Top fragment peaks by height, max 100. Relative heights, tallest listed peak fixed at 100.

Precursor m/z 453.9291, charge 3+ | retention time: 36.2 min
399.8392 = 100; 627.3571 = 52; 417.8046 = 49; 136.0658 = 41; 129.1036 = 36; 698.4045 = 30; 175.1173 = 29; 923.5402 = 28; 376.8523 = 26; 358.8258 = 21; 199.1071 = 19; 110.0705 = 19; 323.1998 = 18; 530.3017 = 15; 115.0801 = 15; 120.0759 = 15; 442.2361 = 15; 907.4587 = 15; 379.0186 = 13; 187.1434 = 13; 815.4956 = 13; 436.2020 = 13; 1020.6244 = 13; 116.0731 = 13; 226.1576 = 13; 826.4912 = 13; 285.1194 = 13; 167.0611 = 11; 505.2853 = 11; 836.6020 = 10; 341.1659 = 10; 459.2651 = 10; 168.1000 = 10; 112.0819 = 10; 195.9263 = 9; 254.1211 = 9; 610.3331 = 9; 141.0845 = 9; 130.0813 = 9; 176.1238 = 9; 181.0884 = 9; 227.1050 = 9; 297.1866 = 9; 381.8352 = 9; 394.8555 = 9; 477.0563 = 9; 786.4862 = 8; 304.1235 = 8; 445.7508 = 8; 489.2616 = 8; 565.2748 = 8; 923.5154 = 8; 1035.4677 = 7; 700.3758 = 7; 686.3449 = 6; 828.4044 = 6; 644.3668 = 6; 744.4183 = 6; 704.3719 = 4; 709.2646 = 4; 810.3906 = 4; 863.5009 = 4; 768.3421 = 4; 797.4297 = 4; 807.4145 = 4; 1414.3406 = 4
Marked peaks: 175.1173 -> y1, 459.2651 -> y4, 530.3017 -> y5, 627.3571 -> y6, 698.4045 -> y7, 826.4912 -> y8, 923.5402 -> y9, 442.2361 -> y4-NH3, 610.3331 -> y6-NH3, 644.3668 -> b6-H2O
Best match: LPEPPKAPANGLR 99%
Mods: none; Precursor error: -1.1 ppm; Share of listed intensity explained: 22%; Protein: Ribonuclease J (rnj, P54122); Protein positions: 144-156; Order not fixed by the main ion series: L1-P4, N10-L12

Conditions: The sample was sourced from Corynebacterium glutamicum ATCC 13032. Sample conditions: strain: ATCC 13032; genotype: wild type; material: cells; medium: glucose minimal medium; time: late exponential phase; treatment: regular iron; dose: 36 µM iron. enzyme=trypsin. The instrument used was TripleTOF 6600.